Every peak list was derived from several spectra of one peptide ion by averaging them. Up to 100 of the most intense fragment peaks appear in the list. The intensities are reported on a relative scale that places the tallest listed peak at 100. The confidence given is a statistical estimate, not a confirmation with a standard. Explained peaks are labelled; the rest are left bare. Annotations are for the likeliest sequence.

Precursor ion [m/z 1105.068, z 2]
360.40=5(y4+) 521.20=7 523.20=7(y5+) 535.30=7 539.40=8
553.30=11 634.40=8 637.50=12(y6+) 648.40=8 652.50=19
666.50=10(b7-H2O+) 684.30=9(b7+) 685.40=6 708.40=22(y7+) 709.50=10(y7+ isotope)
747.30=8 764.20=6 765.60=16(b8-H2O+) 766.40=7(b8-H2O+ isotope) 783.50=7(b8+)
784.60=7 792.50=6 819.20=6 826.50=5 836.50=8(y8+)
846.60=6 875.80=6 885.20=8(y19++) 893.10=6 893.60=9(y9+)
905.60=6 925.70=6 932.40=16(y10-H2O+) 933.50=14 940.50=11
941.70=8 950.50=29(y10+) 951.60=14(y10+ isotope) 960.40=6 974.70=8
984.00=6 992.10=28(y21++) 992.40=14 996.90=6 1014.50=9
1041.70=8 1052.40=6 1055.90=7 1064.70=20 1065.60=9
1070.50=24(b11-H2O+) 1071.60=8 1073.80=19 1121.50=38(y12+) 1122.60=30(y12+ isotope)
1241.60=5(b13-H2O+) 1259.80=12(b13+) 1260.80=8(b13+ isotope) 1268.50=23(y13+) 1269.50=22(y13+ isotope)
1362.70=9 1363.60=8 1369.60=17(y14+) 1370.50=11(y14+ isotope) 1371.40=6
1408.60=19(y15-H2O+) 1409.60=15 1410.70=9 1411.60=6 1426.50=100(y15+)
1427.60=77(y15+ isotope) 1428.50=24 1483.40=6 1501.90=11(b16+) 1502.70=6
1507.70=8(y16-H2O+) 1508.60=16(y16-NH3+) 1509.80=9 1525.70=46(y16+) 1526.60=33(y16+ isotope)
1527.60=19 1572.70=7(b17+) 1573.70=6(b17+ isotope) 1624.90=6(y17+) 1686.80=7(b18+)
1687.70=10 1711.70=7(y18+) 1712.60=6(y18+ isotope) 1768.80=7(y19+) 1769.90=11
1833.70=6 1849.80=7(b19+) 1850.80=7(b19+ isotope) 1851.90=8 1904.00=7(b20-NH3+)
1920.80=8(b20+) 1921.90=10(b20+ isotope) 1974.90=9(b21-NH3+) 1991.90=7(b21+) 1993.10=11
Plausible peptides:
- IITIGSVVGTM(ox)GNGGQANYAAAK, probability 99%
Molecular formula: C94H157N27O32S
Cleavages seen: 18 of 22
Order not fixed by the main ion series: T3-I4, G12-N13, A22-K23

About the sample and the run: Species: Escherichia coli. The method of fragmentation was CID. MS2 resolution: low (0.5 m/z tolerance).